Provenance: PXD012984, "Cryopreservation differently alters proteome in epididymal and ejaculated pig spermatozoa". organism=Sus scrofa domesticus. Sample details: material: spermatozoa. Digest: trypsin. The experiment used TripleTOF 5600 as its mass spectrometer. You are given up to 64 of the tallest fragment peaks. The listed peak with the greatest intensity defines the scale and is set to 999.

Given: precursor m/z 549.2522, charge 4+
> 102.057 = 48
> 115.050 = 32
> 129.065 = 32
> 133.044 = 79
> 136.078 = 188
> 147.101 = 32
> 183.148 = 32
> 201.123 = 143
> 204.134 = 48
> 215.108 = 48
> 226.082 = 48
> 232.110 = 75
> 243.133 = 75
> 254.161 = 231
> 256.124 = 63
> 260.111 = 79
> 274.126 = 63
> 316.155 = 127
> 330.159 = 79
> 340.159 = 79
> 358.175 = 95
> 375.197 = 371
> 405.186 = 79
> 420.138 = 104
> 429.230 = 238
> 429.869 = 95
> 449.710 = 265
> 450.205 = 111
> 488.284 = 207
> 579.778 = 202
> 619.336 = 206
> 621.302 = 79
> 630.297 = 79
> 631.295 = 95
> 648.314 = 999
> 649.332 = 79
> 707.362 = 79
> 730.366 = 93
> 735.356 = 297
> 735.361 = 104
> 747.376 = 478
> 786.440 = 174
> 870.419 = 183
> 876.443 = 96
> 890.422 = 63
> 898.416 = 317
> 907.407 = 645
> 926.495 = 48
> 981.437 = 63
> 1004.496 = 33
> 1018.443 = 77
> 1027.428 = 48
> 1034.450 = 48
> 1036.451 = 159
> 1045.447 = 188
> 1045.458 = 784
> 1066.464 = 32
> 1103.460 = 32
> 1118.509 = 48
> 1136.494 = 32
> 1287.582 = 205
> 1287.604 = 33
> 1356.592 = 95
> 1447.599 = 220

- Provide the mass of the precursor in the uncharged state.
  Subtract 1.00728 from the m/z and multiply the result by 4: 2192.980 Da.

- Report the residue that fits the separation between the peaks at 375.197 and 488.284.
  Taking the difference yields 113.087, in agreement with leucine or isoleucine (L/I), residue mass 113.084.

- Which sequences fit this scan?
  RPHETGGYM[Oxidation]LEC[Carbamidomethyl]VC[Carbamidomethyl]LGNGK [0.99]

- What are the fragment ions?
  [(115.050, "int GG"), (133.044, "immonium C(cam)"), (136.078, "immonium Y"), (204.134, "y2"), (243.133, "int LE"), (254.161, "b2"), (358.175, "y4-NH3"), (375.197, "y4"), (420.138, "int C[Carbamidomethyl]VC[Carbamidomethyl]"), (429.869, "b11+++"), (449.710, "b8++"), (488.284, "y5"), (579.778, "b10++"), (621.302, "b5"), (631.295, "y6-NH3"), (648.314, "y6"), (707.362, "a7"), (730.366, "y7-NH3"), (735.356, "b7"), (747.376, "y7"), (870.419, "a8"), (898.416, "b8"), (907.407, "y8"), (1018.443, "y9-H2O"), (1027.428, "b9-H2O"), (1036.451, "y9"), (1045.447, "b9"), (1287.582, "b11"), (1447.599, "b12")]

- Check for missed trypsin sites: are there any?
  None present.